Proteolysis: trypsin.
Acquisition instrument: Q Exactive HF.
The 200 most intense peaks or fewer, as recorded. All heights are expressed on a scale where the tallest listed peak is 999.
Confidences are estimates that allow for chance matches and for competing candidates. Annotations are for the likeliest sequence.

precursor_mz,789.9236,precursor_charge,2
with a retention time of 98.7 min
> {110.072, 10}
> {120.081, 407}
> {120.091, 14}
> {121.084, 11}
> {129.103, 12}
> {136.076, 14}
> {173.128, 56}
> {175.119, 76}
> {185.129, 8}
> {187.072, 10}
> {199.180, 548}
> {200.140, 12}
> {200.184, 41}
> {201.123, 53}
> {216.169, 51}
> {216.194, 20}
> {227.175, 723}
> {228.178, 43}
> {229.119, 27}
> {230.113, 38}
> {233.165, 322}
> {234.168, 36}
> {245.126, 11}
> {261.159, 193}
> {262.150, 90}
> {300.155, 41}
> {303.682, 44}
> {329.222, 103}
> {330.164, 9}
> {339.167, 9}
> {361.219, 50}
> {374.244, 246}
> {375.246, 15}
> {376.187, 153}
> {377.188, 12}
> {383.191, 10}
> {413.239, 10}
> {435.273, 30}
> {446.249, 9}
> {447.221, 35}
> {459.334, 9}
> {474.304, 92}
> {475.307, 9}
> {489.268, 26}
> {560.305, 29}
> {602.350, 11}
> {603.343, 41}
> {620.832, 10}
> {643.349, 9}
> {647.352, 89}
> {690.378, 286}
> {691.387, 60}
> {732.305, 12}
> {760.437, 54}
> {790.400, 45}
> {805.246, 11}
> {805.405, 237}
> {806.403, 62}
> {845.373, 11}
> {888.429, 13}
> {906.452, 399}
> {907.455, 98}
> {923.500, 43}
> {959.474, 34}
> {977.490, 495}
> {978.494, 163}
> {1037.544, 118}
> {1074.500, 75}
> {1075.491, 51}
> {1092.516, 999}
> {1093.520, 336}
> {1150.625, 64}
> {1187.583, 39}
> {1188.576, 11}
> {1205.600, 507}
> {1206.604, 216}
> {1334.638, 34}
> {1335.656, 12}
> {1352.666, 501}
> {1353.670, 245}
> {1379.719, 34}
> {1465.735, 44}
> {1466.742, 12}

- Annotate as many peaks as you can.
  imm F: 120.081
imm F isotope: 121.084
y1: 175.119
int DA: 187.072
a2: 199.180
a2 isotope: 200.184
int LD-CO: 201.123
b2: 227.175
b2 isotope: 228.178
int LD: 229.119
int LF-CO: 233.165
int LF-CO isotope: 234.168
y2-NH3: 245.126
int LF: 261.159
y2: 262.150
int LDA: 300.155
int SEL: 330.164
y3: 361.219
b3: 374.244
b3 isotope: 375.246
int FLD: 376.187
int FLD isotope: 377.188
int FLDA: 447.221
y4: 474.304
y4 isotope: 475.307
int LFLD: 489.268
b5: 602.350
y5: 603.343
y6: 690.378
y6 isotope: 691.387
y7: 805.405
y7 isotope: 806.403
y8: 906.452
y8 isotope: 907.455
y9-H2O: 959.474
y9: 977.490
y9 isotope: 978.494
y10-H2O: 1074.500
y10: 1092.516
y10 isotope: 1093.520
y11-H2O: 1187.583
y11-H2O isotope: 1188.576
y11: 1205.600
y11 isotope: 1206.604
y12: 1352.666
y12 isotope: 1353.670

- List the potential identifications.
  ILFLDATDSELVSR
Confidence in the match: firm

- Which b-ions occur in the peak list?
  b2, b3 and b5.

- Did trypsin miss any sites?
  Zero.

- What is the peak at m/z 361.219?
  The signal at m/z 361.219 is annotated y3: the last 3 residues (VSR), charge 1+.